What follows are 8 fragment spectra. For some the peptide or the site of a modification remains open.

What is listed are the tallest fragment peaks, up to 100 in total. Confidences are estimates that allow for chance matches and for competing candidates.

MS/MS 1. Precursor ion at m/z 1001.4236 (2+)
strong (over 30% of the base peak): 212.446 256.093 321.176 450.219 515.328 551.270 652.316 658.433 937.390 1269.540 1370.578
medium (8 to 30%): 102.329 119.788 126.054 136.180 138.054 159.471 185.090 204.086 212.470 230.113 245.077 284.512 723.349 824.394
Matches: {"ASDETQTDDSQTATTESSK": "good, 90%"}
Explained peaks: TQ internal 230.113 | DE internal 245.077 | b3-H2O 256.093 | y3 321.176 | y4 450.219 | y5 551.270 | y6 652.316 | y7 723.349 | y8 824.394 | y12 1269.540 | y13 1370.578

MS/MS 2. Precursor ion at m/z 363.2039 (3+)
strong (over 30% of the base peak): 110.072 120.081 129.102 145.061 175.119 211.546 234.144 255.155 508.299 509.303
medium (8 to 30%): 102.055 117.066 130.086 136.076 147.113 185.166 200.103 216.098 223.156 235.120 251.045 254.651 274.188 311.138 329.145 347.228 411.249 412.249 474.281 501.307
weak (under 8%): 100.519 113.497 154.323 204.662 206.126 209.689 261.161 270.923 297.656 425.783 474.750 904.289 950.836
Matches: {"QAELEAVISK": "good, 90%"}
Explained peaks: immonium E 102.055 | y1-H2O 129.102 | y1-NH3 130.086 | y1 147.113 | b2 200.103 | y2 234.144 | b3-H2O 311.138 | b3 329.145 | y3 347.228

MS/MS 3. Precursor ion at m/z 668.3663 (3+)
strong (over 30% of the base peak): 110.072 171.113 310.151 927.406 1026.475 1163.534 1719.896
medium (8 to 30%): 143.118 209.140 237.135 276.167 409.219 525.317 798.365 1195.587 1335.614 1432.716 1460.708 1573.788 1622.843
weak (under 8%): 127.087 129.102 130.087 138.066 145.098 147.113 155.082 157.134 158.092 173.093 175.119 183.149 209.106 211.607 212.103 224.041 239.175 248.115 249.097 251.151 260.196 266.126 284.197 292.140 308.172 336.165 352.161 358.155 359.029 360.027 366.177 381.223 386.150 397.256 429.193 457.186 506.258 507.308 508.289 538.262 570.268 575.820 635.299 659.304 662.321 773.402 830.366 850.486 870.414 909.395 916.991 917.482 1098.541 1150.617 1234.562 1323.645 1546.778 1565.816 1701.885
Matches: {"VALPGGC[+71.0371]AIGSRPIDQHLK": "good, 90%"}
Explained peaks: immonium H 110.072 | PG-CO internal 127.087 | y1-H2O 129.102 | y1-NH3 130.087 | a2 143.118 | y1 147.113 | PG internal 155.082 | b2 171.113 | PGG internal 212.103 | HL internal 251.151 | y2 260.196 | QH internal 266.126 | b3 284.197 | PGGC[+71.0371] internal 386.150 | y3 397.256 | PGGC[+71.0371]A internal 457.186 | y4-NH3 508.289 | y4 525.317 | PGGC[+71.0371]AI internal 570.268 | y10(2+) 575.820 | y7 850.486 | y17(2+) 916.991 | y14 1565.816 | y15 1622.843 | y16-H2O 1701.885 | y16 1719.896

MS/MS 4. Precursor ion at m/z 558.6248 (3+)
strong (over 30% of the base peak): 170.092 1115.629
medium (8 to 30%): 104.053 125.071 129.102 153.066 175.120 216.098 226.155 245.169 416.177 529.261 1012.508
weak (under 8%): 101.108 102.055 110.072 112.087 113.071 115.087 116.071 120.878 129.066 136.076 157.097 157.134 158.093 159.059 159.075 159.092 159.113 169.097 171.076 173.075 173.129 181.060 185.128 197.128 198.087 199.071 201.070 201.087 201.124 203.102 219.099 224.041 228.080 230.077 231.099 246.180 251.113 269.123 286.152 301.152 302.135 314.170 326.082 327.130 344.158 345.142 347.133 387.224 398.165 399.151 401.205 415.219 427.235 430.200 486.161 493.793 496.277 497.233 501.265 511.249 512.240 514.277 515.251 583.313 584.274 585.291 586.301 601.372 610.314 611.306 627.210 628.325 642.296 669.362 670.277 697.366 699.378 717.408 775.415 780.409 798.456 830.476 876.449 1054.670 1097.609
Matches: {"TGDRPGITTSQQWVK": "good, 90%"}
Explained peaks: immonium K 101.108 | immonium R-NH3 112.087 | y1-H2O 129.102 | b2 159.075 | immonium W 159.092 | y2 246.180 | b4 430.200 | b6 584.274 | a7 669.362 | b7 697.366 | y6 775.415 | b8-H2O 780.409 | y7 876.449

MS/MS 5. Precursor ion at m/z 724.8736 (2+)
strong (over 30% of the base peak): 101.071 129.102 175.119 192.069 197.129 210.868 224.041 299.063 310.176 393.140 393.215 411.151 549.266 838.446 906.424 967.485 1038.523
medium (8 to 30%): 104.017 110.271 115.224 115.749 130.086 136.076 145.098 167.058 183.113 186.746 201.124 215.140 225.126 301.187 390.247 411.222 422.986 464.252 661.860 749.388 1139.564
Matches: {"[Gln->pyro-Glu]-QVVTAEDYAVSKR": "firm, 99%"}
Explained peaks: immonium Q 101.071 | immonium Y 136.076 | y1 175.119 | a2 183.113 | b3 310.176 | y3 390.247 | b4-H2O 393.215 | b4 411.222 | b5-H2O 464.252 | y7 838.446 | y8 967.485 | y9 1038.523 | y10 1139.564

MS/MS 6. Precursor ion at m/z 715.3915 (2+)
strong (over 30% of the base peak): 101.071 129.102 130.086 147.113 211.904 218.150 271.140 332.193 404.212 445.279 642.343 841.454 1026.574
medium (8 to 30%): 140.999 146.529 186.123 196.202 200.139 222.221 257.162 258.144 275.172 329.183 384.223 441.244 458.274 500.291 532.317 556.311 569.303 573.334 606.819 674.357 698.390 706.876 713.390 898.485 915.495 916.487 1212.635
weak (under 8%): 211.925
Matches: {"RLTEAAAQGKGEAK": "firm, 99%"}
Explained peaks: immonium Q 101.071 | y1-H2O 129.102 | y1-NH3 130.086 | y1 147.113 | GK internal 186.123 | y2-H2O 200.139 | y2 218.150 | AAQ internal 271.140 | y3-H2O 329.183 | y4 404.212 | b4 500.291 | y5 532.317 | b12(2+) 606.819 | b13(2+) 642.343 | precursor-NH3(2+) 706.876 | b7 713.390 | b8 841.454 | b9 898.485 | b10 1026.574 | b12 1212.635

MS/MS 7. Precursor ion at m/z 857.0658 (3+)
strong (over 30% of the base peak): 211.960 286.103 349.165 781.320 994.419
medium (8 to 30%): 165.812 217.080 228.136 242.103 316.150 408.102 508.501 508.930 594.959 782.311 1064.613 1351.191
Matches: {"SESIDVQSFNGNIAINVTESDC[+71.0371]R": "tentative, 60%"}
Explained peaks: b2 217.080 | VQ internal 228.136 | b3-H2O 286.103 | SID internal 316.150 | y2 349.165 | y6 781.320 | y8 994.419

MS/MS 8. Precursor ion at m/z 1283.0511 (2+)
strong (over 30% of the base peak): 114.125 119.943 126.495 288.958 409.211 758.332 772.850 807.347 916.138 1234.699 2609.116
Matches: {"EKGETFDQYEGSTYATGEYFDK": "tentative, 60%"}
Explained peaks: y3 409.211 | y6 758.332 | b7 807.347

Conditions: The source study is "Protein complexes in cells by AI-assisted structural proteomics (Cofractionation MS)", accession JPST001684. Organism: Bacillus subtilis subsp. subtilis str. 168. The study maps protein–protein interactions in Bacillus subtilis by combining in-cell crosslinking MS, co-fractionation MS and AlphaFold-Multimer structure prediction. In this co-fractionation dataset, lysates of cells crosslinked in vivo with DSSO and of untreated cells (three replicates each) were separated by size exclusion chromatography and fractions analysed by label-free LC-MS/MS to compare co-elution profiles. Enzyme used for proteolysis: trypsin. Data acquired on Q Exactive.